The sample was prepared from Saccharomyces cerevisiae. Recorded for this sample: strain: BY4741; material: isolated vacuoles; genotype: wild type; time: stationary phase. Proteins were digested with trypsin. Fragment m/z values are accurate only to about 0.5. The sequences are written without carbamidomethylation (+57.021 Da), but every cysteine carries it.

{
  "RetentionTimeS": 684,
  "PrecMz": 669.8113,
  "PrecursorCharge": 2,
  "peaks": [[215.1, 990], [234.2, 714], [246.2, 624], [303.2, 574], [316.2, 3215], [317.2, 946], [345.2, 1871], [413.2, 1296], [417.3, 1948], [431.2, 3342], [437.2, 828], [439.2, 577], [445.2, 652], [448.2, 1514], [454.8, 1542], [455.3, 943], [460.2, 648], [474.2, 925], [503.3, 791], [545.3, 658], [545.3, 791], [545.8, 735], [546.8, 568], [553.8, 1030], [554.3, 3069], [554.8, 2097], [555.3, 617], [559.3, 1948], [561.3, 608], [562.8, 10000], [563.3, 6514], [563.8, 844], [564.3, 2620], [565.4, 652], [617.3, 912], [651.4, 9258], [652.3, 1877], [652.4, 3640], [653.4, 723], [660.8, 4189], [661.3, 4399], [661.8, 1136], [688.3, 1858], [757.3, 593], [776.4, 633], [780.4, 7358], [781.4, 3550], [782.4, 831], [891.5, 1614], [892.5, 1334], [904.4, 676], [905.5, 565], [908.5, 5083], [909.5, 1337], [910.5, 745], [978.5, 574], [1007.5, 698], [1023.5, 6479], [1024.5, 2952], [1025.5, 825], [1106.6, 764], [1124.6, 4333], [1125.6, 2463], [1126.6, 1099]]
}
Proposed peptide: DVTDQESFNGVK
Posterior probability: 99%
Mods: none
Formula: C56H87N15O23
Precursor error: -1.4 ppm
Explained intensity: 66%
Cleavages seen: 9 of 11
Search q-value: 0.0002
Precursor neutral mass: 1337.608 Da
Termini: one end was not made by the enzyme
Stretches of unproven order: D1-V2, V11-K12
Matched peaks: 246.2 (y2); 303.2 (y3); 417.3 (y4); 564.3 (y5); 651.4 (y6); 780.4 (y7); 908.5 (y8); 454.8 (y8++); 1023.5 (y9); 1124.6 (y10); 562.8 (y10++); 215.1 (b2); 316.2 (b3); 431.2 (b4); 559.3 (b5); 688.3 (b6); 891.5 (y8-NH3); 503.3 (y9-H2O++); 1106.6 (y10-H2O); 553.8 (y10-H2O++); 413.2 (b4-H2O); 757.3 (b7-H2O); 904.4 (b8-H2O); 660.8 (parent-H2O++); 565.4 (y5 isotope); 652.3 (y6 isotope); 781.4 (y7 isotope); 909.5 (y8 isotope); 1024.5 (y9 isotope); 1125.6 (y10 isotope)